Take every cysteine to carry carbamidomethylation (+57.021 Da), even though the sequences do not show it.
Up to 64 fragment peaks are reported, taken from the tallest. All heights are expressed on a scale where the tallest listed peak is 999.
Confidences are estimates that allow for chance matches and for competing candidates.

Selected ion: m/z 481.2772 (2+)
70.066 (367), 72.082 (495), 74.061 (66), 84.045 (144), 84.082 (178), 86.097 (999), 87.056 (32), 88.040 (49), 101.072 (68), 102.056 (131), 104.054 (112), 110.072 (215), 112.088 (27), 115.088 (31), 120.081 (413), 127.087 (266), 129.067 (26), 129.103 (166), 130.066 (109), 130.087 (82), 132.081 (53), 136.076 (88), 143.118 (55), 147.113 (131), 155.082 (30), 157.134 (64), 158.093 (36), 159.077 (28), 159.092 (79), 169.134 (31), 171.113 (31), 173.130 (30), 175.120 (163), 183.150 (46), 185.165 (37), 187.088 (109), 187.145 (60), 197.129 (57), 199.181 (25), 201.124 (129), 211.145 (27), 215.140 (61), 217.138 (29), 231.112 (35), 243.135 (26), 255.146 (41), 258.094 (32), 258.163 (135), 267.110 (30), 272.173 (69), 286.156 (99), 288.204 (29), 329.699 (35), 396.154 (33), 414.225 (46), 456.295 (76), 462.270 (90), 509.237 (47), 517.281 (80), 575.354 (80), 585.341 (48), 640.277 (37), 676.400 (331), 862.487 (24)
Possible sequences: {"VWTITSVR": "99%"}
Modifications: none
Elemental formula: C44H72N12O12
Precursor error: +0.6 ppm
Intensity explained: 39%
Backbone bonds with an ion: 5 of 7
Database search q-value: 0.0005
Protein: Isoform Beta of Nucleolar and coiled-body phosphoprotein 1 (NOLC1, Q14978-2)
Residues: 242-249
Labelled peaks: y1 at 175.120, y4 at 462.270, y5 at 575.354, y6 at 676.400, y7 at 862.487, b2 at 286.156, y1-NH3 at 158.093, y6-H2O 2+ at 329.699, a2 at 258.163, Imm-V at 72.082, Imm-T at 74.061, Imm-L/I at 86.097, Imm-R-NH3 at 112.088, Imm-W at 159.092

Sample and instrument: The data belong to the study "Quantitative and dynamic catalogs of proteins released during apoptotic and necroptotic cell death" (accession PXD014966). Sampled organism(s): Homo sapiens. Sample conditions: time: 1 h; method: label-free. enzyme=trypsin. Fragmentation = HCD.